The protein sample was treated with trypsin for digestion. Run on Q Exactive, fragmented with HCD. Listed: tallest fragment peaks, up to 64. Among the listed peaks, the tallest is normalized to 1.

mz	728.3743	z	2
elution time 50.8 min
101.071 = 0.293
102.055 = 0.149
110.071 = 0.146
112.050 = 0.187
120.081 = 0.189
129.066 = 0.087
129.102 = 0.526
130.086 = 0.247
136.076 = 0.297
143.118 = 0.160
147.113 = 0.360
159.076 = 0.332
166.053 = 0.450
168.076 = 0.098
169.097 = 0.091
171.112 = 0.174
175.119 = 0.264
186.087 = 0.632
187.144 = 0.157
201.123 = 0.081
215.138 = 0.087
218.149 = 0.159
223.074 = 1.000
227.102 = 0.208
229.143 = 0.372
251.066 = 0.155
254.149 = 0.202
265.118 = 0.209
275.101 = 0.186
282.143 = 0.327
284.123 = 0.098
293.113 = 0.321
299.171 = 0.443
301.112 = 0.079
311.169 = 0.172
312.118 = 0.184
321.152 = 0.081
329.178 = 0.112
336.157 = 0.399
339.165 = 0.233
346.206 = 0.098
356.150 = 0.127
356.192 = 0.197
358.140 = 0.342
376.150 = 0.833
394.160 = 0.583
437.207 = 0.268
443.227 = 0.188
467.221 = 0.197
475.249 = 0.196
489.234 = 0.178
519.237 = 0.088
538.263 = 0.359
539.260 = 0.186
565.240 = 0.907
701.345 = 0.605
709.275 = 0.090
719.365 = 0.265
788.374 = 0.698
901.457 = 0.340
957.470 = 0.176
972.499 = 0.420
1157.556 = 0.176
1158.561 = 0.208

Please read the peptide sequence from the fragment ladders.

Precursor: m/z 728.3743; charge: 2+; neutral mass: 1454.734 Da.

y ions: C-terminus first, starting mass water plus a proton (19.018):
y1 147.113: +128.095 = K
y2 218.149: +71.036 = A
y3 346.206: +128.057 = Q
y4 475.249: +129.043 = E
y6 701.345: +226.096 = tentatively E + P, order unknown
y7 788.374: +87.029 = S
y8 901.457: +113.083 = L/I
y9 972.499: +71.042 = A
Gap from the last y ion to MH+: 483.24 = an unread stretch

b series read N-terminus first; origin at a proton (1.007):
b2 186.087: +185.080 = tentatively A + N, or G + Q, order unknown
b3 299.171: +113.084 = L/I
b4 356.192: +57.021 = G

The complement of y 972.499 lies 128.06 from b 356.192: Q

The steps fix (185.080 Da)LGQALS(226.096 Da)EQAK, where a mass stands for residues that they leave open. L = Leu or Ile.

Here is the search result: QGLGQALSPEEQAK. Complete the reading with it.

Gap 185.080 -> QG (185.080)
Gap 226.096 -> PE (226.095)
Total: 1454.737 Da calculated, 1454.734 Da from the precursor.

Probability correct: 99%
Ions assigned:
788.374,y7
186.087,b2
701.345,y6
129.102,y1-H2O
299.171,b3
972.499,y9
147.113,y1
538.263,b6-NH3
901.457,y8
282.143,b3-NH3
101.071,a1
719.365,precursor-H2O^2
130.086,y1-NH3
339.165,b4-NH3
356.192,b4
467.221,b5-NH3
475.249,y4
218.149,y2
102.055,immonium E
329.178,y3-NH3
168.076,b2-H2O
346.206,y3
201.123,y2-NH3